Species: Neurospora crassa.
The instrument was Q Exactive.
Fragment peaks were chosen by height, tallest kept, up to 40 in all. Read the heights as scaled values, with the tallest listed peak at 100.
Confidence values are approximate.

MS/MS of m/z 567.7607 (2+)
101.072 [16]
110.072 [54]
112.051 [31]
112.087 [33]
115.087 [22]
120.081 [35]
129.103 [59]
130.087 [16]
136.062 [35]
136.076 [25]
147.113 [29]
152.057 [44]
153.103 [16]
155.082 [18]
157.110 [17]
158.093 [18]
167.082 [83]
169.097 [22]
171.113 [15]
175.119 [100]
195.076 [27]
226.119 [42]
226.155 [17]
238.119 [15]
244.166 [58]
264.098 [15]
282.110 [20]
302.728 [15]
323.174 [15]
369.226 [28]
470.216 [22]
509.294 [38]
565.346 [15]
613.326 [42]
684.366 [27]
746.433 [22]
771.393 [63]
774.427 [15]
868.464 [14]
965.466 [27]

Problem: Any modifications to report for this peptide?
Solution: Yes. Reportable: phosphorylation on S2.

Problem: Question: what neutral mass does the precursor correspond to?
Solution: First m/z − 1.00728, then × 2: 1133.507 Da.

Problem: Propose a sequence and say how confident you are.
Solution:
#1 VS(ph)PSAGMHLR, confident, 99%

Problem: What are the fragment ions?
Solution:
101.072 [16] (unassigned)
110.072 [54] (immonium H)
112.051 [31] (unassigned)
112.087 [33] (immonium R-17)
115.087 [22] (unassigned)
120.081 [35] (unassigned)
129.103 [59] (unassigned)
130.087 [16] (unassigned)
136.062 [35] (unassigned)
136.076 [25] (unassigned)
147.113 [29] (unassigned)
152.057 [44] (unassigned)
153.103 [16] (unassigned)
155.082 [18] (unassigned)
157.110 [17] (y1-18)
158.093 [18] (y1-17)
167.082 [83] (unassigned)
169.097 [22] (b2-98)
171.113 [15] (unassigned)
175.119 [100] (y1)
195.076 [27] (unassigned)
226.119 [42] (unassigned)
226.155 [17] (unassigned)
238.119 [15] (unassigned)
244.166 [58] (unassigned)
264.098 [15] (unassigned)
282.110 [20] (unassigned)
302.728 [15] (unassigned)
323.174 [15] (unassigned)
369.226 [28] (unassigned)
470.216 [22] (unassigned)
509.294 [38] (unassigned)
565.346 [15] (unassigned)
613.326 [42] (y5)
684.366 [27] (y6)
746.433 [22] (unassigned)
771.393 [63] (y7)
774.427 [15] (unassigned)
868.464 [14] (unassigned)
965.466 [27] (unassigned)

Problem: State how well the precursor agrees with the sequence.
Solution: The calculated m/z is 567.7599, so the error is +1.4 ppm.